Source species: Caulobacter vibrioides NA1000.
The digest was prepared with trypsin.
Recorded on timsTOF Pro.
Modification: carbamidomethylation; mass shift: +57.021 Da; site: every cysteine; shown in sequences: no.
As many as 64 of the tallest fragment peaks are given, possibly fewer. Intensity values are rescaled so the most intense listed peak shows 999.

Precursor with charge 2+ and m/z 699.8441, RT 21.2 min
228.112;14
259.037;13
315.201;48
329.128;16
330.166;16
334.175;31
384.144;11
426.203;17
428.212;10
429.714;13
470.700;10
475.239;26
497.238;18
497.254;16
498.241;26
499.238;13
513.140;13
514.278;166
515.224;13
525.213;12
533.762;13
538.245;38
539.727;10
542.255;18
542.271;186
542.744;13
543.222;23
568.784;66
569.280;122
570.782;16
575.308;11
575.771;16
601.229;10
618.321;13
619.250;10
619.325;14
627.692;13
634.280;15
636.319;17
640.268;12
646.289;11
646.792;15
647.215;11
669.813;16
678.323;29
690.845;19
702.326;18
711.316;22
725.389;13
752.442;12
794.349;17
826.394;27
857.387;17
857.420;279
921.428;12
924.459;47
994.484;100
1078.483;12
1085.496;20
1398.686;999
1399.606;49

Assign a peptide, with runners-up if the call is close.
1. YVAAHPGEVCPAK 0.99

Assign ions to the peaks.
315.201 = y_3, 329.128 = int(CPA), 334.175 = b_3, 475.239 = y_4, 514.278 = a_5, 542.271 = b_5, 542.744 = b_10^2, 543.222 = int(PGEVC), 568.784 = y_11^2, 618.321 = y_12^2, 678.323 = b_7-H2O, 690.845 = precursor-H2O^2, 857.420 = y_8, 924.459 = b_9, 994.484 = y_9, 1398.686 = precursor

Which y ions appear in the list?
y3, y4, y8, y9, y11 and y12.